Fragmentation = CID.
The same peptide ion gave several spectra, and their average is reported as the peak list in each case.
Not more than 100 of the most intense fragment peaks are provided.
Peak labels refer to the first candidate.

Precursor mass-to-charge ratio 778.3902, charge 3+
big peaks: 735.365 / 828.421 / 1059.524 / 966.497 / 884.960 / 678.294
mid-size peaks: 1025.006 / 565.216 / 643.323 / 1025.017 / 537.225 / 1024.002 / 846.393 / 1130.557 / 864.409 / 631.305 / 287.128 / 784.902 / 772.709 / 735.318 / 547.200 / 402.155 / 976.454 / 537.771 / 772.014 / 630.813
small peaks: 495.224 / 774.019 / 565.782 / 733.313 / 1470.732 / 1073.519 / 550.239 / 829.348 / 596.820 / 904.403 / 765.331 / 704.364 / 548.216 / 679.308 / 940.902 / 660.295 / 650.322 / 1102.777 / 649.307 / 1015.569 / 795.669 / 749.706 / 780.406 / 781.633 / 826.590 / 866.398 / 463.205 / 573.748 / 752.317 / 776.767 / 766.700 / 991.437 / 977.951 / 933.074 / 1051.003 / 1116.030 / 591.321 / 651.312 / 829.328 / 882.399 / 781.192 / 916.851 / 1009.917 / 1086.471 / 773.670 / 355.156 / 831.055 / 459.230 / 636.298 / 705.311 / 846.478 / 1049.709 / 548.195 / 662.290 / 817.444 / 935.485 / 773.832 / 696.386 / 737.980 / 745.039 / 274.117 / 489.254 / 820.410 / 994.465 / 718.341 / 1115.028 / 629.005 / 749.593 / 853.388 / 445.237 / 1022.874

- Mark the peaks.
  643.323  y5
1073.519  y8
1130.557  y9
565.782  y9^2
735.365  y12^2
784.902  y13^2
828.421  y14^2
884.960  y15^2
966.497  y16^2
1024.002  y17^2
1059.524  y18^2
287.128  b3
402.155  b4
565.216  b5
678.294  b6
765.331  b7
864.409  b8
1051.003  y18-17^2
1115.028  y19-17^2
547.200  b5-18
548.195  b5-17
660.295  b6-18
846.393  b8-18
537.225  a5
772.709  p-17^3
463.205  int ADYI
679.308  b6 13C

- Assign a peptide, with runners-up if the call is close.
  SQADYISVPIEGPYK[+42.0106]PAHYR [confident, 99%]

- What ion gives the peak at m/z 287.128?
  At m/z 287.128 the ion is b3, which denotes the first 3 residues (SQA), charge 1+.